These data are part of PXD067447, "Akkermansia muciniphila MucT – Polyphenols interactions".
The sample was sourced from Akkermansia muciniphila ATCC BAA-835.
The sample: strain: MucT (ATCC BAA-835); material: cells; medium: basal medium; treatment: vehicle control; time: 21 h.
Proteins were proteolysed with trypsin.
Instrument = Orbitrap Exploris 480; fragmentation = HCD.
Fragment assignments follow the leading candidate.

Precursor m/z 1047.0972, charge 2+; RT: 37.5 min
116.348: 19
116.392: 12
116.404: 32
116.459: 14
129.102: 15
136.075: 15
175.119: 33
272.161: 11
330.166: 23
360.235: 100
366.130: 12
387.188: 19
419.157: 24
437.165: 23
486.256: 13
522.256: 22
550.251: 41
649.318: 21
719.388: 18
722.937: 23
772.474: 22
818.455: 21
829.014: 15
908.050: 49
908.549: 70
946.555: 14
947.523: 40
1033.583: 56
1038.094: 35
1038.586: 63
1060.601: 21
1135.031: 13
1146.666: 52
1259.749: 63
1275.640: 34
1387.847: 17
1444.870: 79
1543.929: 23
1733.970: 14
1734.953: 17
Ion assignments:
- y1, 175.119
- y3, 360.235
- y6, 719.388
- y7, 818.455
- y8, 946.555
- y9, 1033.583
- y10, 1146.666
- y11, 1259.749
- y12, 1387.847
- y13, 1444.870
- y13++, 722.937
- y14, 1543.929
- y14++, 772.474
- y15++, 829.014
- y17++, 908.050
- b3, 366.130
- b4, 437.165
- b5, 550.251
- b6, 649.318
- b9, 947.523
- b10, 1060.601
- b4-H2O, 419.157
- a5, 522.256
- parent-H2O++, 1038.094
- parent-NH3++, 1038.586
- int. SAL, 272.161
- int. DSAL, 387.188
- immonium Y, 136.075
- y17++ 13C, 908.549
Peptide: YDSALVGKLISKVMLDGKR
Confidence: almost certain, 99%
PTMs: none; Molecular formula: C93H161N25O27S; Precursor error: +4.0 ppm; Share of listed intensity explained: 83%; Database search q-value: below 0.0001; Neutral mass: 2092.180 Da; Order not shown by the fragments: Y1-D2, M14-D16, G17-K18